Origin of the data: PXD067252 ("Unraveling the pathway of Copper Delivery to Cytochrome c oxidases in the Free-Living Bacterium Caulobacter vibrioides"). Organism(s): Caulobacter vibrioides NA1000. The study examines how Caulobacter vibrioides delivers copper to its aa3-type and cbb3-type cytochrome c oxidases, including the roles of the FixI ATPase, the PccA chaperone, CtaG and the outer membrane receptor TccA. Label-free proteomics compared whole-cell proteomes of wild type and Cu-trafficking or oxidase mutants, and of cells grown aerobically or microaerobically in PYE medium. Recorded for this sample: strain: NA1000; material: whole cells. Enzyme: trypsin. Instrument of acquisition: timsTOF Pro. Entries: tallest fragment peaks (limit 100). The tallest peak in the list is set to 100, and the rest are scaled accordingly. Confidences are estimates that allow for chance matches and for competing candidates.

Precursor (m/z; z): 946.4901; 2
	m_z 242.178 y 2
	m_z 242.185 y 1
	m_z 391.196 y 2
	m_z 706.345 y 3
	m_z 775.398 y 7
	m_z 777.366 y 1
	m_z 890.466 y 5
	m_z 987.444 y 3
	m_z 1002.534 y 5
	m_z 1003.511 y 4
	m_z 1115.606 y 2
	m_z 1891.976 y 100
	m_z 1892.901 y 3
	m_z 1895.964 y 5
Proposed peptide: LKAYDDAIGGLPETTATR (0.90)
PTMs: none; Chemical formula: C82H134N22O29; Precursor mass error: -1.6 ppm; Matched intensity: 87%; Cleavages seen: 5 of 17; Protein: Ubiquinol-cytochrome C reductase chaperone (CCNA_01429, A0A0H3C9C4); Measured neutral mass: 1890.966 Da
Annotation:
242.185 b2+
706.345 b6+
775.398 y7+
777.366 b7+
890.466 b8+
1002.534 y10+
1115.606 y11+
1891.976 parent+